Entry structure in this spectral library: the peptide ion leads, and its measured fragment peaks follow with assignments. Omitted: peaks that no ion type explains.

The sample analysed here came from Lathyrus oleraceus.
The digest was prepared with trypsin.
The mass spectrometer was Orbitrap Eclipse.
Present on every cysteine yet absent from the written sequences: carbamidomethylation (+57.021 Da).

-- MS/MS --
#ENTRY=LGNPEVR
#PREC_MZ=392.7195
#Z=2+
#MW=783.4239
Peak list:
84.044; 13 (imm. E-H2O),
86.096; 91 (imm. L/I),
87.055; 24 (imm. N),
143.118; 11 (a2),
158.092; 7 (y1-NH3),
171.113; 19 (b2),
175.119; 50 (y1),
199.108; 4 (PE-CO internal),
209.092; 15 (PE-H2O internal),
227.103; 11 (PE internal),
250.646; 27 (y4(2+)),
257.161; 7 (a3),
274.188; 52 (y2),
285.157; 7 (b3),
326.172; 5 (PEV internal),
383.715; 44 (prec-H2O(2+)),
385.220; 7 (y3-H2O),
403.231; 11 (y3),
482.273; 3 (y4-H2O),
483.257; 15 (y4-NH3),
500.284; 100 (y4),
597.301; 7 (y5-NH3),
614.327; 25 (y5),
654.324; 6 (y6-NH3),
671.348; 75 (y6)
Estimated confidence: near certain, 99%

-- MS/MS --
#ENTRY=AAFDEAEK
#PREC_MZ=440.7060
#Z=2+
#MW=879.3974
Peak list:
84.044; 8 (imm. E-H2O),
84.081; 41 (imm. K-NH3),
102.055; 5 (imm. E),
115.086; 85 (a2),
120.081; 100 (imm. F),
129.102; 30 (y1-H2O),
130.086; 14 (y1-NH3),
143.081; 29 (b2),
147.113; 21 (y1),
173.092; 3 (EA-CO internal),
191.118; 16 (AF-CO internal),
201.087; 6 (EA internal),
219.113; 3 (AF internal),
235.108; 9 (FD-CO internal),
245.077; 9 (DE internal),
258.145; 17 (y2-H2O),
263.103; 19 (FD internal),
276.155; 17 (y2),
316.114; 14 (DEA internal),
334.140; 3 (AFD internal),
347.192; 25 (y3),
369.669; 9 (y6(2+)),
374.133; 3 (FDE-H2O internal),
392.145; 16 (FDE internal),
445.160; 6 (DEAE internal),
458.224; 11 (y4-H2O),
463.182; 15 (AFDE internal),
476.235; 35 (y4),
573.255; 3 (y5-H2O),
591.261; 63 (y5),
720.319; 3 (y6-H2O),
738.329; 94 (y6),
809.366; 19 (y7)
Estimated confidence: near certain, 99%